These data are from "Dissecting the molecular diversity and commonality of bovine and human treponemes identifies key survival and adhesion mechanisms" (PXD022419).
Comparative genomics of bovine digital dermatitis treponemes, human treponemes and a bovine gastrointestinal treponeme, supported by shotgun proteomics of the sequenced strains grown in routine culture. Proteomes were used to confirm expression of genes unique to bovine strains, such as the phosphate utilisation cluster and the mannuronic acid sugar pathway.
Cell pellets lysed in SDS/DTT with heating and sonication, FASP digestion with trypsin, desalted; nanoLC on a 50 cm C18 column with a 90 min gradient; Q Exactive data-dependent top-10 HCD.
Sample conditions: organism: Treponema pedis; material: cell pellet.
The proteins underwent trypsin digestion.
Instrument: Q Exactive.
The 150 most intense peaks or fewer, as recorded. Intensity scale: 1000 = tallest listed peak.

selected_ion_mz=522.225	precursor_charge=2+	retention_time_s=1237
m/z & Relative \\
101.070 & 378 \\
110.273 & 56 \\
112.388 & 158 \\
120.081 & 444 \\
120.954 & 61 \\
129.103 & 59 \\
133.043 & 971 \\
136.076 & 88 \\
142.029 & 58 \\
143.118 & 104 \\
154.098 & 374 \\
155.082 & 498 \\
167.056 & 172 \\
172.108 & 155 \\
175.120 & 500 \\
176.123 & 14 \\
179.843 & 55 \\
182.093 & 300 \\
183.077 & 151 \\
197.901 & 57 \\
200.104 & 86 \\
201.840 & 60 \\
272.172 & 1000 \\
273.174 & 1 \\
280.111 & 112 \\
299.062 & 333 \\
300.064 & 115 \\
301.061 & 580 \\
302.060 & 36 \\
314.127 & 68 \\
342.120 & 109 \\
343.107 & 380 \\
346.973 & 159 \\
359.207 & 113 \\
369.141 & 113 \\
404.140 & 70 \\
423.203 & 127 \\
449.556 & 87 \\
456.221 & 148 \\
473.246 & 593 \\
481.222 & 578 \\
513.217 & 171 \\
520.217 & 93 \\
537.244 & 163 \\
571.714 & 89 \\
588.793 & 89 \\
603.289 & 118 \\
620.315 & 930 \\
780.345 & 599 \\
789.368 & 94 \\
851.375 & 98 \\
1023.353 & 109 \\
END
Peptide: QAC(+57.02)FNTM(+15.99)R (99%)
Modifications: carbamidomethylation on C3 and oxidation on M7; Calculated mass: 1042.4324 Da; Explained intensity: 52%; Observed mass: 1042.435 Da; Order not fixed by the main ion series: Q1-A2, C3-F4, T6-M7
Ion assignments:
133.04	imm. C(cam)
620.32	y5-CH4SO
780.35	y6-CH4SO
473.25	y4-CH4SO
175.12	y1
120.08	imm. F
343.11	b3-NH3
101.07	a1
182.09	b2-H2O
513.22	precursor-H2O(2+)
537.24	y4
172.11	a2
183.08	b2-NH3
423.20	y3
359.21	y3-CH4SO
342.12	b3-H2O
520.22	y4-NH3
200.10	b2
176.12	y1 isotope